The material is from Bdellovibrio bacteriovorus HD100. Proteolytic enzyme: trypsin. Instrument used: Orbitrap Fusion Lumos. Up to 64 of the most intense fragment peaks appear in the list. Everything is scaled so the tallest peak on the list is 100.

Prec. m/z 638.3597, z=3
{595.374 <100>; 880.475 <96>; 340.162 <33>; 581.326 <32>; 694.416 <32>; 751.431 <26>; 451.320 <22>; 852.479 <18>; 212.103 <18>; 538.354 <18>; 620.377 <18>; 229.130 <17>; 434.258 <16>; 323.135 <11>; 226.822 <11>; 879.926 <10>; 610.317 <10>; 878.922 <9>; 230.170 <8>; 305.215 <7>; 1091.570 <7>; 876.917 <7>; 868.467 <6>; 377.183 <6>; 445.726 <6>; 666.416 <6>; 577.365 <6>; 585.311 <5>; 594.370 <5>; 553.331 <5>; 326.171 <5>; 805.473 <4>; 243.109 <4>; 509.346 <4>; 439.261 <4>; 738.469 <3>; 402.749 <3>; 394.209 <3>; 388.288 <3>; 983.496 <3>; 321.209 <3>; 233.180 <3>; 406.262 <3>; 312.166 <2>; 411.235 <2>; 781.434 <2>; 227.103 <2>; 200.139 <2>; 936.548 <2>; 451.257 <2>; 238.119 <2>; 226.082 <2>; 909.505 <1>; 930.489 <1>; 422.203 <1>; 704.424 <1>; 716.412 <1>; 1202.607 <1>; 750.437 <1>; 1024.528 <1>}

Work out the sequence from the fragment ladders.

The precursor at m/z 638.3597, charge 3+, has a neutral mass of 1912.057 Da.

Series: y; read from: C-terminus; start: water plus a proton (19.018):
y1 451.320: +432.302 = K(+304.21)
y2 538.354: +87.034 = S
y3 595.374: +57.020 = G
y? 936.548: +341.174 = an unresolved gap
From the last y ion to the whole peptide (MH+): 976.52 = an unresolved gap

For the b series, read from the N-terminus and start from a proton (1.007):
b1 434.258: +433.251 = E with the terminal +304.21
b2 581.326: +147.068 = F
b3 694.416: +113.090 = L/I
b4 751.431: +57.015 = G
b5 880.475: +129.044 = E
b7 1091.570: +211.095 = perhaps N + P (order unknown)

The complement of y 936.548 lies 97.05 from b 880.475: P
The complement of y 936.548 lies 114.05 from b 1091.570: N
The complement of y 595.374 lies 227.13 from b 1091.570: perhaps A + R, or L/I + N, or Q + V (order unknown)

What the steps support is (+304.21)-EFLGEPN{227.13}GSK(+304.21); they leave the rest open. Leu and Ile weigh the same, so both are written L.

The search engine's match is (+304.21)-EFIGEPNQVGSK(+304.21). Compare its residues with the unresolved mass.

227.13 = QV (calculated 227.127)
Its calculated mass is 1912.055 Da, and the precursor gives 1912.057.

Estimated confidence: confident
Assigned peaks: y1 at 451.320, y2 at 538.354, y3 at 595.374, y6 at 936.548, b1 at 434.258, b2 at 581.326, b3 at 694.416, b4 at 751.431, b5 at 880.475, b7 at 1091.570, y3-H2O at 577.365, y5-NH3 at 805.473, y5-H2O 2+ at 402.749, b8-NH3 at 1202.607, a1 at 406.262, a2 at 553.331, a3 at 666.416, a5 at 852.479, int. PN at 212.103, int. EP at 227.103, int. NQ at 243.109, int. PNQ at 340.162, intact tag at 305.215